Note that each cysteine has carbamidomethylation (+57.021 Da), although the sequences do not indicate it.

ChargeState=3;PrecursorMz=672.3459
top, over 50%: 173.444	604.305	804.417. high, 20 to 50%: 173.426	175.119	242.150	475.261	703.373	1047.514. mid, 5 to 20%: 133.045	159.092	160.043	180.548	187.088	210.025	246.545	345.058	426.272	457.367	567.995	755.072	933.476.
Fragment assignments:
  159.092 immonium W
  175.119 y(1)
  242.150 b(2)
  426.272 b(4)
  475.261 y(4)
  604.305 y(5)
  703.373 y(6)
  804.417 y(7)
  1047.514 y(9)
Top hit: LQLALQDWDQTVETAQR
Probability: 99%
Modifications: none
Protein: Tetratricopeptide repeat protein 21B (Ttc21b, Q0HA38)
Measured neutral mass: 2014.016 Da

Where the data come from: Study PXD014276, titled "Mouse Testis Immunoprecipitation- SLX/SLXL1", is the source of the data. This sample is of Mus musculus origin. The sample: material: testis lysate; treatment: SLX/SLXL1 antibody immunoprecipitation. Proteins were cut into peptides with trypsin. Peptides were fragmented with HCD.